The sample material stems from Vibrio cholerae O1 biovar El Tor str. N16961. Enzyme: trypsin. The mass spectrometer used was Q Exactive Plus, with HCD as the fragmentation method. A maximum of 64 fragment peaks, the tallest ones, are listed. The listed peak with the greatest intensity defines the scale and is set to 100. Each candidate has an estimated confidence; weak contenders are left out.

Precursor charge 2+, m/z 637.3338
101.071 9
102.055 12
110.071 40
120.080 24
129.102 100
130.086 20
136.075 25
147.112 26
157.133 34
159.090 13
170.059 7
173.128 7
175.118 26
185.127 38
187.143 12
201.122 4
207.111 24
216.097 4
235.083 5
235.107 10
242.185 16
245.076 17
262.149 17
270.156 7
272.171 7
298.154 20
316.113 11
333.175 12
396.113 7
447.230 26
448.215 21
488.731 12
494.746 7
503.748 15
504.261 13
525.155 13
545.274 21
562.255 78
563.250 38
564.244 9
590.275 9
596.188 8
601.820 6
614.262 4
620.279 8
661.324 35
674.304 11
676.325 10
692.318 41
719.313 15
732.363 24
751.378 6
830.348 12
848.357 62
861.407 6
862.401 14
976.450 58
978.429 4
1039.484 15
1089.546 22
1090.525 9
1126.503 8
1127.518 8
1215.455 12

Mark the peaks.
101.07 is imm(Q), 102.06 is imm(E), 129.10 is y1-H2O, 130.09 is y1-NH3, 147.11 is y1, 157.13 is a2, 185.13 is b2, 316.11 is int. EGE, 333.18 is y3, 488.73 is y8(2+), 545.27 is y9(2+), 590.28 is y5, 601.82 is y10(2+), 719.31 is y6, 830.35 is y7-H2O, 848.36 is y7, 976.45 is y8, 1089.55 is y9

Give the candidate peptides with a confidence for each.
ALLKEEQEGEK
Match probability: 99%

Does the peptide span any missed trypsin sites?
No cut occurred after K4, so the count is 1.